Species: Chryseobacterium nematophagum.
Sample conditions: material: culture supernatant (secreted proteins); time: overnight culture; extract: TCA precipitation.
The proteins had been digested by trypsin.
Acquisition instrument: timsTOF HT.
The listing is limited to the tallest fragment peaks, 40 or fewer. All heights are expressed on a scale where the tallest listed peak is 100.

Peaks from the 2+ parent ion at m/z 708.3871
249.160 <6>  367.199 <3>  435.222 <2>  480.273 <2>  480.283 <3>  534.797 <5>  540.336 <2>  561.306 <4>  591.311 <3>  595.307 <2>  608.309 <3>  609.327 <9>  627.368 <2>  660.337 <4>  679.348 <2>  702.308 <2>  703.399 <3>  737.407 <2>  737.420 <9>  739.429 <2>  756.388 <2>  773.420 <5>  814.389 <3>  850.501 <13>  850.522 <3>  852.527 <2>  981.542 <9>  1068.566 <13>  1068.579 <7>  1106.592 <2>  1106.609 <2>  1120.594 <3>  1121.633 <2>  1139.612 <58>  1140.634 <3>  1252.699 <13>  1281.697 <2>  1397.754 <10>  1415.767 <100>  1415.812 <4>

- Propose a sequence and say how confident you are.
  YIASMLKELGYK (secure)

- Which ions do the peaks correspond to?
  249.160 (a2); 367.199 (y3); 435.222 (b4); 480.283 (y4); 534.797 (y9 2+); 561.306 (y10-H2O 2+); 591.311 (y5-H2O); 609.327 (y5); 679.348 (b6); 737.420 (y6); 850.501 (y7); 981.542 (y8); 1068.579 (y9); 1106.592 (b10); 1139.612 (y10); 1252.699 (y11); 1415.767 (precursor)

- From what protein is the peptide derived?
  M13 family peptidase (D1632_14295, A0A3M7L7M8), residues 209 to 220; it is shared, with other genes numbering 1.